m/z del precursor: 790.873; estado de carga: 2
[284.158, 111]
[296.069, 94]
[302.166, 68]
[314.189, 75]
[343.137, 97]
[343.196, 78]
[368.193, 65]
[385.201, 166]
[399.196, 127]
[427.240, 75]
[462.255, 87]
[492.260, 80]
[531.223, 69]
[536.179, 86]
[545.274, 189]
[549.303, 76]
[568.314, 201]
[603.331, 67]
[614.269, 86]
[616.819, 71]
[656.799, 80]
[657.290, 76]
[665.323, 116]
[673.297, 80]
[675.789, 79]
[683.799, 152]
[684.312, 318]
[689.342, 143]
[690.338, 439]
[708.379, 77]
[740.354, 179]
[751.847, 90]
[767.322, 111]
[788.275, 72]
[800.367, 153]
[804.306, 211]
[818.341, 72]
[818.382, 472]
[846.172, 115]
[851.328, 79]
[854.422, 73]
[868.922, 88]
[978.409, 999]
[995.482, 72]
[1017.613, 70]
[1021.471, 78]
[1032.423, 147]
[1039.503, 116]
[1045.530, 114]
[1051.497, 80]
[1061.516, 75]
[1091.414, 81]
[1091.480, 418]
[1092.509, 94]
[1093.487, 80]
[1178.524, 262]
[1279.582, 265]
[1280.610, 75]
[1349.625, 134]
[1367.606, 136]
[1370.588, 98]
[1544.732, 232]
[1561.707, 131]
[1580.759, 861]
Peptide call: TLSTSIC[Carbamidomethyl]ESGNFHK
Probability: 0.99
Other contenders: none close
Mods: carbamidomethylation on C7
Molecular formula: C66H105N19O24S
Matched intensity: 37%
From protein: Fibrous sheath-interacting protein 2 (Fsip2, A2ARZ3)
Species: Mus musculus
Order not fixed by the main ion series: S9-G10, N11-K14
Peak annotations: b3-H2O = 284.158, b3 = 302.166, b4-H2O = 385.201, y4 = 545.274, b6 = 603.331, y12 2+ = 683.799, y6 = 689.342, y13 2+ = 740.354, y7-H2O = 800.367, y7 = 818.382, y8 = 978.409, y9 = 1091.480, y10 = 1178.524, y11 = 1279.582

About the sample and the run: Sampled organism(s): Mus musculus. Recorded for this sample: material: sperm from caudal epididymis; time: 8 weeks old; multiplexed genotypes: Tmem232 knockout and wild type. Proteolysis: trypsin. Data were collected on timsTOF Pro. Processing: isotope clusters collapsed and converted to charge 1; other peaks left as measured.